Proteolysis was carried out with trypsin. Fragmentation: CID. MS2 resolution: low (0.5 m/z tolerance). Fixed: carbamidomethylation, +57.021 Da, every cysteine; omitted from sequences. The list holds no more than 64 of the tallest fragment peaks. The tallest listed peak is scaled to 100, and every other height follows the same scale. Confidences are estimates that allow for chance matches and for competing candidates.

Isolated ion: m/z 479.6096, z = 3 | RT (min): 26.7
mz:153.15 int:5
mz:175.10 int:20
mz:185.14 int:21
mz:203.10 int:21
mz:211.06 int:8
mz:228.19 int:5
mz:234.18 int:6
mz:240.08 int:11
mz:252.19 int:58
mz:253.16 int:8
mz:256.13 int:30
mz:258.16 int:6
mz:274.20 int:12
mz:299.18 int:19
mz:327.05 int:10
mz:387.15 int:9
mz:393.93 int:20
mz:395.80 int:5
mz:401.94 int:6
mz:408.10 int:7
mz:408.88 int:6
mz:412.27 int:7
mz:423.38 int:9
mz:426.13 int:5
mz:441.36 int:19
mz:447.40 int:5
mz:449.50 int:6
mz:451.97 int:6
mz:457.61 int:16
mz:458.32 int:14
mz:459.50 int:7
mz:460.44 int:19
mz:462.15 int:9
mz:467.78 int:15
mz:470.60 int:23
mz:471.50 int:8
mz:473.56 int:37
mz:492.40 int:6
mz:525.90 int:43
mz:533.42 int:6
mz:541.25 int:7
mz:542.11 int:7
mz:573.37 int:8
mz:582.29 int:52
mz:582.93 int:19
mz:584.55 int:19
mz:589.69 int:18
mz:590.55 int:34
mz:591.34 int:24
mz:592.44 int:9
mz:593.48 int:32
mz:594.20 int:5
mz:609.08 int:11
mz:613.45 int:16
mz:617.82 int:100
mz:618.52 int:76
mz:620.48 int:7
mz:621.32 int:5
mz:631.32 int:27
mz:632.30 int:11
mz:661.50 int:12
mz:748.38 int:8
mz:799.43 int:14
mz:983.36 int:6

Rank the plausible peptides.
DSALSTHK[Label:13C(6)]PIEVK[Label:13C(6)]
How sure: 0.99
Competing matches: none

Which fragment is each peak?
y1 at 153.15, a2 at 175.10, b2-H2O at 185.14, b2 at 203.10, y2-H2O at 234.18, y2 at 252.19, b3-H2O at 256.13, b3 at 274.20, b4 at 387.15, y12³⁺ at 441.36, y9²⁺ at 525.90, y10²⁺ at 582.29, b11²⁺ at 593.48, y11-H2O²⁺ at 609.08, y11²⁺ at 617.82, y12²⁺ at 661.50

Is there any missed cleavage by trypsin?
There are none.

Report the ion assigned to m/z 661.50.
m/z: 661.50 | Ion: y12²⁺ | Description: the last 12 residues (SALSTHKPIEVK), charge 2+